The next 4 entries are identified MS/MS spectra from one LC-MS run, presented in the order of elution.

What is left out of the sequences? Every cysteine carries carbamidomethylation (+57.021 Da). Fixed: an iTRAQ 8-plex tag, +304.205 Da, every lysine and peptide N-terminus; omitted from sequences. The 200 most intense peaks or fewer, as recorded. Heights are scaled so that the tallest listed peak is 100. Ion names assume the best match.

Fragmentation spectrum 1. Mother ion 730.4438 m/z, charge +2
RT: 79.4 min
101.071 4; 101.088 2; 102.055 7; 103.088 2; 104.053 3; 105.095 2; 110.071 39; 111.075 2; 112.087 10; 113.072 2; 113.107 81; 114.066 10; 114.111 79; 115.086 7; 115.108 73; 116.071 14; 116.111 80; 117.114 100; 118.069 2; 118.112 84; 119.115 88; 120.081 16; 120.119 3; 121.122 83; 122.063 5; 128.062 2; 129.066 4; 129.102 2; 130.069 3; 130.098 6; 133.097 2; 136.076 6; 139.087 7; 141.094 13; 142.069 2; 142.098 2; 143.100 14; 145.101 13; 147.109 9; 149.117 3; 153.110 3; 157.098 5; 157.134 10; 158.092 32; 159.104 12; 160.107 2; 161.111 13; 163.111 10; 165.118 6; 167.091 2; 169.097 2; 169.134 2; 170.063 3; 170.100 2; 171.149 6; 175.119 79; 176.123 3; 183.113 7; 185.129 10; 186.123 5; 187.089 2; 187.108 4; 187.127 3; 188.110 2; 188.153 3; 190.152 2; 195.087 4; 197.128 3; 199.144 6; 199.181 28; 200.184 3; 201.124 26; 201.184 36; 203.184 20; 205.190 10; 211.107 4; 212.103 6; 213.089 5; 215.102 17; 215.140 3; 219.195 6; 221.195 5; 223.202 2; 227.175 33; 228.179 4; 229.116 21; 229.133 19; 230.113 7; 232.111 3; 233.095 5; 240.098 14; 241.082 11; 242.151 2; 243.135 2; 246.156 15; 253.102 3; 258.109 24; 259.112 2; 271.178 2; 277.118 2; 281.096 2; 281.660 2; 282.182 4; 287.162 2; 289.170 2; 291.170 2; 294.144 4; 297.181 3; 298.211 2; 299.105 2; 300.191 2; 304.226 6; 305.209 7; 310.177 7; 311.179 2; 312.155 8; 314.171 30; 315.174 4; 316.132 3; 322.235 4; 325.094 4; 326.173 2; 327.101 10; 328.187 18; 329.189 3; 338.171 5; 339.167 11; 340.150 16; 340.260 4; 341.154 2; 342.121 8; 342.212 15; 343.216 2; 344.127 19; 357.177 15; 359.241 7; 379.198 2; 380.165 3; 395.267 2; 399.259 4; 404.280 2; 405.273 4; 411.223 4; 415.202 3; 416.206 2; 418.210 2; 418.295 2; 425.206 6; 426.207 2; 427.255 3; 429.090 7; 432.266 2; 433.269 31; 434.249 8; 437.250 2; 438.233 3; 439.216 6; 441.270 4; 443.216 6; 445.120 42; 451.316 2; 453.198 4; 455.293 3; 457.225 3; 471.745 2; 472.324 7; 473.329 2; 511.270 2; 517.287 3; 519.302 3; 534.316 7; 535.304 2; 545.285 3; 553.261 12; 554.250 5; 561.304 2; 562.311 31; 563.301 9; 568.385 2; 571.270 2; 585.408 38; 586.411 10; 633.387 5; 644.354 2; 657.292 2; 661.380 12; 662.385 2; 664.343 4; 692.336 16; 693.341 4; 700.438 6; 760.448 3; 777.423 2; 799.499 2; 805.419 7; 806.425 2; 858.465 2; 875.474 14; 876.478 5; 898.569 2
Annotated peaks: 175.119 [y1+], 246.156 [y2+], 359.241 [y3+], 472.324 [y4+], 585.408 [y5+], 700.438 [y6+], 799.499 [y7+], 898.569 [y8+], 433.269 [b1+], 562.311 [b2+], 661.380 [b3+], 760.448 [b4+], 875.474 [b5+], 158.092 [y1-NH3+], 229.133 [y2-NH3+], 342.212 [y3-NH3+], 455.293 [y4-NH3+], 568.385 [y5-NH3+], 441.270 [y8-NH3++], 545.285 [b2-NH3+], 644.354 [b3-NH3+], 858.465 [b5-NH3+], 405.273 [a1+], 534.316 [a2+], 633.387 [a3+], 298.211 [int(LLA)], 310.177 [int(EVV-H2O)], 314.171 [int(VVD)], 328.187 [int(EVV)], 340.260 [int(LLL)], 427.255 [int(VVDL)], 443.216 [int(EVVD)], 101.071 [imm(Q)], 102.055 [imm(E)], 112.087 [imm(R-NH3)], 305.209 [cleaved tag], 113.107 [reporter], 114.111 [reporter], 115.108 [reporter], 116.111 [reporter], 117.114 [reporter], 118.112 [reporter], 119.115 [reporter], 120.119 [reporter], 121.122 [reporter], 176.123 [y1+ 13C], 311.179 [int(EVV-H2O) 13C], 315.174 [int(VVD) 13C], 329.189 [int(EVV) 13C], 343.216 [y3-NH3+ 13C], 473.329 [y4+ 13C], 586.411 [y5+ 13C], 662.385 [b3+ 13C], 876.478 [b5+ 13C]
Candidate sequences:
1. QEVVDLLLAR, probability 99%
Molecular formula: C58[13C]7H114N17[15N]O19
Neutral mass: 1458.873 Da
Stretches of unproven order: none

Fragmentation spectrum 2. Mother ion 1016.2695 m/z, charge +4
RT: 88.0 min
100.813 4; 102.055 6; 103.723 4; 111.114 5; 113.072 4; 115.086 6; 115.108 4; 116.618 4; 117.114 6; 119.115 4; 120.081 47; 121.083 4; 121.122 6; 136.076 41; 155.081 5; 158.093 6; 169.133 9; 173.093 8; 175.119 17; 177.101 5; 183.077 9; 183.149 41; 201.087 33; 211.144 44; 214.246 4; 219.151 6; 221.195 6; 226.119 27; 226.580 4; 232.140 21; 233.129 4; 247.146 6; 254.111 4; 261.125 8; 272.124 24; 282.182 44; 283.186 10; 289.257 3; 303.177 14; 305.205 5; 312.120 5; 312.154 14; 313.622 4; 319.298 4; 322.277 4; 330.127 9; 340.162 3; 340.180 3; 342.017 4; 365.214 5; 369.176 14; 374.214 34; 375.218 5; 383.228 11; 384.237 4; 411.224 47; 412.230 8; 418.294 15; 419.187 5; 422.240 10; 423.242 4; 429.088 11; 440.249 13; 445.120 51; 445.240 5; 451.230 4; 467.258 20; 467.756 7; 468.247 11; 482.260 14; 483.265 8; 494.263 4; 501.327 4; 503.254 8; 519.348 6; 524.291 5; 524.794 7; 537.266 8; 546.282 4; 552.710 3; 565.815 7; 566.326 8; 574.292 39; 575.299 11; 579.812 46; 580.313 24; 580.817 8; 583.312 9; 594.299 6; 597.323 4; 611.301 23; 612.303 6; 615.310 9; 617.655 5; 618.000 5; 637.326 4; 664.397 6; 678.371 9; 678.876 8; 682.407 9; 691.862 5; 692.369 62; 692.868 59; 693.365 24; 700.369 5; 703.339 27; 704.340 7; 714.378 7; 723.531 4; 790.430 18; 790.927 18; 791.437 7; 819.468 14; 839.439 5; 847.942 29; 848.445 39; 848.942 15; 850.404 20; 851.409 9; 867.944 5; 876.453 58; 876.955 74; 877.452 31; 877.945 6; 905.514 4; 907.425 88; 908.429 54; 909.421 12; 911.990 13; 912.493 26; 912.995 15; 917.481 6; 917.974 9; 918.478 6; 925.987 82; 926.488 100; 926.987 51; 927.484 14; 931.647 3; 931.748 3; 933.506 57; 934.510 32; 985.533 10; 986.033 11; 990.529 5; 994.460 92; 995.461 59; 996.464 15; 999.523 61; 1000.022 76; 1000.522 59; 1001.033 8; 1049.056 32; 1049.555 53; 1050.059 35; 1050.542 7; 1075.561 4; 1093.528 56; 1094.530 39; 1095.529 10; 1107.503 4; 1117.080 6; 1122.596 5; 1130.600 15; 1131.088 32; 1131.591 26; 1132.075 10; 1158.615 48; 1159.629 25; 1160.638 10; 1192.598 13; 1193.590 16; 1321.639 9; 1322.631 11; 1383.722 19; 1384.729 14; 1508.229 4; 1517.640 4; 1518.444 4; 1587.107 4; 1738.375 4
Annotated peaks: 175.119 [y1+], 232.140 [y2+], 303.177 [y3+], 374.214 [y4+], 503.254 [y5+], 574.292 [y6+], 703.339 [y7+], 850.404 [y8+], 907.425 [y9+], 994.460 [y10+], 1093.528 [y11+], 1192.598 [y12+], 1321.639 [y13+], 418.294 [b1+], 519.348 [b2+], 682.407 [b3+], 819.468 [b4+], 933.506 [b5+], 467.258 [b5++], 1158.615 [b7+], 579.812 [b7++], 1383.722 [b9+], 692.369 [b9++], 790.430 [b11++], 847.942 [b12++], 876.453 [b13++], 925.987 [b14++], 999.523 [b15++], 1049.056 [b16++], 1130.600 [b17++], 158.093 [y1-NH3+], 1508.229 [y29-NH3++], 501.327 [b2-H2O+], 664.397 [b3-H2O+], 839.439 [b12-NH3++], 867.944 [b13-NH3++], 917.481 [b14-NH3++], 905.514 [a5+], 173.093 [int(AE-CO)], 183.077 [int(AE-H2O)], 183.149 [int(PL-CO)], 201.087 [int(AE)], 211.144 [int(PL)], 219.151 [int(VF-CO)], 226.119 [int(PQ)], 233.129 [int(YP-CO)], 247.146 [int(VF)], 261.125 [int(YP)], 272.124 [int(VDG)], 282.182 [int(PLA)], 312.120 [int(EAE-H2O)], 312.154 [int(PVD)], 330.127 [int(EAE)], 340.162 [int(NPQ)], 369.176 [int(PVDG)], 411.224 [int(PLAE)], 419.187 [int(DGVF)], 422.240 [int(PQPV)], 445.240 [int(YPLA)], 451.230 [int(PQPQ)], 468.247 [int(PVDGV)], 482.260 [int(PLAEA)], 537.266 [int(PQPVD)], 611.301 [int(PLAEAE)], 615.310 [int(PVDGVF)], 102.055 [imm(E)], 136.076 [imm(Y)], 115.108 [reporter], 117.114 [reporter], 119.115 [reporter], 121.122 [reporter], 283.186 [int(PLA) 13C], 375.218 [y4+ 13C], 412.230 [int(PLAE) 13C], 423.242 [int(PQPV) 13C], 467.756 [b5++ 13C], 483.265 [int(PLAEA) 13C], 575.299 [y6+ 13C], 580.313 [b7++ 13C], 580.817 [b7++ 13C2], 612.303 [int(PLAEAE) 13C], 692.868 [b9++ 13C], 693.365 [b9++ 13C2], 704.340 [y7+ 13C], 790.927 [b11++ 13C], 791.437 [b11++ 13C2], 848.445 [b12++ 13C], 848.942 [b12++ 13C2], 851.409 [y8+ 13C], 876.955 [b13++ 13C], 877.452 [b13++ 13C2], 877.945 [b13++ 13C3], 908.429 [y9+ 13C], 909.421 [y9+ 13C2], 917.974 [b14-NH3++ 13C], 918.478 [b14-NH3++ 13C2], 926.488 [b14++ 13C], 926.987 [b14++ 13C2], 927.484 [b14++ 13C3], 934.510 [b5+ 13C], 995.461 [y10+ 13C], 996.464 [y10+ 13C2], 1000.022 [b15++ 13C], 1000.522 [b15++ 13C2], 1001.033 [b15++ 13C3], 1049.555 [b16++ 13C], 1050.059 [b16++ 13C2], 1094.530 [y11+ 13C], 1095.529 [y11+ 13C2], 1131.088 [b17++ 13C], 1131.591 [b17++ 13C2], 1132.075 [b17++ 13C3], 1159.629 [b7+ 13C], 1160.638 [b7+ 13C2], 1193.590 [y12+ 13C], 1322.631 [y13+ 13C], 1384.729 [b9+ 13C]
Candidate sequences:
1. LTYHNPQPQPVDGVFVYPLAEAEVVSGFEAEAAGR, probability 99%
Molecular formula: C178[13C]7H277N46[15N]O56
Neutral mass: 4061.049 Da
Stretches of unproven order: P6-Q7, P8-Q9, P10-V11, P18-A22

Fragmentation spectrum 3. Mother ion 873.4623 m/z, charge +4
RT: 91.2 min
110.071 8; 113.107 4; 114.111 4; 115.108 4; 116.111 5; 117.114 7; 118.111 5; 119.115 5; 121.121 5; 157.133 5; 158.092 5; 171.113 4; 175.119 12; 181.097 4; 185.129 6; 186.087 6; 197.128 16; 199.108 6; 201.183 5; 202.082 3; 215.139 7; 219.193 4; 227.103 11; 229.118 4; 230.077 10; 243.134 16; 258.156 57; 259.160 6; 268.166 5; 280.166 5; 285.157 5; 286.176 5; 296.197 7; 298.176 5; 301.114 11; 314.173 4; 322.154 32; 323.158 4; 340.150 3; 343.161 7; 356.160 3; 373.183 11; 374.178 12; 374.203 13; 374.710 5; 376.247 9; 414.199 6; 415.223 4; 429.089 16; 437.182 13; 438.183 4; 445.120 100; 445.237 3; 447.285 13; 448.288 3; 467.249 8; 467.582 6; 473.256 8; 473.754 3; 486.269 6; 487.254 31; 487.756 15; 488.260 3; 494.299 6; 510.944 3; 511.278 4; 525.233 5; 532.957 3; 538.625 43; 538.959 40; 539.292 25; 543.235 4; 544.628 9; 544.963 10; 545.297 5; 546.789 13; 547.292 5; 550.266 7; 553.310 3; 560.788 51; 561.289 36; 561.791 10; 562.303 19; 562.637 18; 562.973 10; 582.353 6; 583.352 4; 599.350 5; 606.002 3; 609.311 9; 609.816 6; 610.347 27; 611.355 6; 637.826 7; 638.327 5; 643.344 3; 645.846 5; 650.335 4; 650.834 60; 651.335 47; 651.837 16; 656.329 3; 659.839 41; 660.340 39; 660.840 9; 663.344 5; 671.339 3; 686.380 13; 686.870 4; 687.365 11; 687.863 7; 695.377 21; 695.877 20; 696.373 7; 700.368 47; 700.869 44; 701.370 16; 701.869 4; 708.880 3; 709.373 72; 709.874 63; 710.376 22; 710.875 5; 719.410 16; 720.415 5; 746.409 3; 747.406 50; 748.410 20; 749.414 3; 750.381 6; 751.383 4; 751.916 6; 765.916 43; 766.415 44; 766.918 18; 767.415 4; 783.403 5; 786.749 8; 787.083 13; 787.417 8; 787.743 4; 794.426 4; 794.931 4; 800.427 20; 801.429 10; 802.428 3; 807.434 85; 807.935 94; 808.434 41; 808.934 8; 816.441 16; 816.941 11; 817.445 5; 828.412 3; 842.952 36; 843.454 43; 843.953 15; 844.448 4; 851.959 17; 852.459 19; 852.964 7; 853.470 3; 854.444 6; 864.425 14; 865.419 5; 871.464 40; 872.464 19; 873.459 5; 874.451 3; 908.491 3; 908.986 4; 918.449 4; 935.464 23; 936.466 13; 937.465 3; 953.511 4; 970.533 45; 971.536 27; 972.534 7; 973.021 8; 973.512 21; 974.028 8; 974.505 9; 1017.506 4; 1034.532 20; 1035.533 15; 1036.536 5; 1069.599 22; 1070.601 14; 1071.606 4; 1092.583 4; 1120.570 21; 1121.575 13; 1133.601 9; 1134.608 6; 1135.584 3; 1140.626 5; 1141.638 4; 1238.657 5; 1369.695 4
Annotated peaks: 175.119 [y1+], 322.154 [y2+], 437.182 [y3+], 550.266 [y4+], 663.344 [y5+], 750.381 [y6+], 864.425 [y7+], 935.464 [y8+], 1034.532 [y9+], 1133.601 [y10+], 376.247 [b1+], 447.285 [b2+], 610.347 [b3+], 747.406 [b4+], 374.203 [b4++], 973.512 [b6+], 487.254 [b6++], 1120.570 [b7+], 560.788 [b7++], 609.311 [b8++], 659.839 [b9++], 709.373 [b10++], 765.916 [b11++], 816.441 [b12++], 851.959 [b13++], 908.491 [b14++], 973.021 [b15++], 158.092 [y1-NH3+], 258.156 [y2-CH4SO+], 373.183 [y3-CH4SO+], 486.269 [y4-CH4SO+], 599.350 [y5-CH4SO+], 686.380 [y6-CH4SO+], 800.427 [y7-CH4SO+], 871.464 [y8-CH4SO+], 970.533 [y9-CH4SO+], 1017.506 [y9-NH3+], 1069.599 [y10-CH4SO+], 1140.626 [y11-CH4SO+], 1369.695 [y13-CH4SO+], 650.834 [b9-H2O++], 700.368 [b10-H2O++], 807.434 [b12-H2O++], 842.952 [b13-H2O++], 1135.584 [b18-NH3++], 582.353 [a3+], 719.410 [a4+], 1092.583 [a7+], 873.459 [precursor++++], 157.133 [int(AL-CO)], 171.113 [int(AV)], 181.097 [int(PT-H2O)], 185.129 [int(AL)], 186.087 [int(NA)], 197.128 [int(LT-H2O)], 199.108 [int(PT)], 202.082 [int(NS)], 215.139 [int(LT)], 227.103 [int(PE)], 229.118 [int(ID)], 230.077 [int(DN)], 243.134 [int(LE)], 268.166 [int(LTA-H2O)], 280.166 [int(PTV-H2O)], 285.157 [int(NAV)], 286.176 [int(LTA)], 298.176 [int(PTV)], 301.114 [int(DNA)], 314.173 [int(ALE)], 343.161 [int(IDN)], 414.199 [int(IDNA)], 415.223 [int(TALE)], 445.237 [int(FPTV)], 583.352 [int(PTVLTA)], 671.339 [int(PEFPTV)], 110.071 [imm(H)], 113.107 [reporter], 114.111 [reporter], 115.108 [reporter], 116.111 [reporter], 117.114 [reporter], 118.111 [reporter], 119.115 [reporter], 121.121 [reporter], 259.160 [y2-CH4SO+ 13C], 323.158 [y2+ 13C], 374.710 [b4++ 13C], 438.183 [y3+ 13C], 448.288 [b2+ 13C], 487.756 [b6++ 13C], 488.260 [b6++ 13C2], 561.289 [b7++ 13C], 561.791 [b7++ 13C2], 609.816 [b8++ 13C], 611.355 [b3+ 13C], 651.335 [b9-H2O++ 13C], 651.837 [b9-H2O++ 13C2], 660.340 [b9++ 13C], 660.840 [b9++ 13C2], 700.869 [b10-H2O++ 13C], 701.370 [b10-H2O++ 13C2], 701.869 [b10-H2O++ 13C3], 709.874 [b10++ 13C], 710.376 [b10++ 13C2], 710.875 [b10++ 13C3], 720.415 [a4+ 13C], 748.410 [b4+ 13C], 749.414 [b4+ 13C2], 751.383 [y6+ 13C], 766.415 [b11++ 13C], 766.918 [b11++ 13C2], 767.415 [b11++ 13C3], 801.429 [y7-CH4SO+ 13C], 802.428 [y7-CH4SO+ 13C2], 807.935 [b12-H2O++ 13C], 808.434 [b12-H2O++ 13C2], 808.934 [b12-H2O++ 13C3], 816.941 [b12++ 13C], 817.445 [b12++ 13C2], 843.454 [b13-H2O++ 13C], 843.953 [b13-H2O++ 13C2], 844.448 [b13-H2O++ 13C3], 852.459 [b13++ 13C], 852.964 [b13++ 13C2], 853.470 [b13++ 13C3], 865.419 [y7+ 13C], 872.464 [y8-CH4SO+ 13C], 908.986 [b14++ 13C], 936.466 [y8+ 13C], 937.465 [y8+ 13C2], 971.536 [y9-CH4SO+ 13C], 972.534 [y9-CH4SO+ 13C2], 974.505 [b6+ 13C], 1035.533 [y9+ 13C], 1036.536 [y9+ 13C2], 1070.601 [y10-CH4SO+ 13C], 1071.606 [y10-CH4SO+ 13C2], 1121.575 [b7+ 13C], 1134.608 [y10+ 13C], 1141.638 [y11-CH4SO+ 13C]
Candidate sequences:
1. AAYHPEFPTVLTALEIDNAVVANSLIDM(+15.99)R, probability 99%
Molecular formula: C149[13C]7H248N39[15N]O48S
Neutral mass: 3489.820 Da
Stretches of unproven order: P5-E6, I16-A19

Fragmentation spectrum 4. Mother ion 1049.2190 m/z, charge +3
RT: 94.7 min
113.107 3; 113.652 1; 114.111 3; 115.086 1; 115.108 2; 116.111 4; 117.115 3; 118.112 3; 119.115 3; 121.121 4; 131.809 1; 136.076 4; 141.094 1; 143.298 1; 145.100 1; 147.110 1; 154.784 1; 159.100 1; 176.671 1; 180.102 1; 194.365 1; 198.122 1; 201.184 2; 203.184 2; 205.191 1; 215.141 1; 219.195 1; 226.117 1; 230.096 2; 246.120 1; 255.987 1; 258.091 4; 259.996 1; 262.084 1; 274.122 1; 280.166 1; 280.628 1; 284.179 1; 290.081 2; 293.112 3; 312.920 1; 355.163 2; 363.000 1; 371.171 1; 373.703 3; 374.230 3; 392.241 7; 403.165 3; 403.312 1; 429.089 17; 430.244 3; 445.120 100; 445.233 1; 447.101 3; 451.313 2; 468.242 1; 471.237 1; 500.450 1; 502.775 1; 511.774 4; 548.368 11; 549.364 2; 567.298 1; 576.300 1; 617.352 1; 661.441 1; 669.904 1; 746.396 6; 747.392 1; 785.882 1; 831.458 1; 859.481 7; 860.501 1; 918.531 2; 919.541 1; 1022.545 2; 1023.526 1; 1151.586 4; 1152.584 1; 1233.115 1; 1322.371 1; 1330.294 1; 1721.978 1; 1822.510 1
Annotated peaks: 451.313 [y1+], 548.368 [y2+], 661.441 [y3+], 918.531 [y5+], 392.241 [b1+], 617.352 [b3+], 746.396 [b4+], 859.481 [b5+], 1022.545 [b6+], 1151.586 [b7+], 355.163 [int(PQE)], 371.171 [int(PCL)], 403.165 [int(ICE)], 468.242 [int(PQEL)], 136.076 [imm(Y)], 113.107 [reporter], 114.111 [reporter], 115.108 [reporter], 116.111 [reporter], 117.115 [reporter], 118.112 [reporter], 119.115 [reporter], 121.121 [reporter], 549.364 [y2+ 13C], 747.392 [b4+ 13C], 919.541 [y5+ 13C], 1152.584 [b7+ 13C]
Candidate sequences:
1. SPQELYELTSLICELM(+15.99)PCLPK, probability 99%
Molecular formula: C125[13C]14H229N31[15N]2O42S3
Neutral mass: 3144.635 Da
Stretches of unproven order: P2-Q3, L8-M16, P17-C18

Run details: Source organism: Rattus rattus. Sample details: material: INS-1E insulinoma cells; strain: INS-1E. The proteins underwent trypsin digestion. Instrument: LTQ Orbitrap Velos (fragmentation by HCD).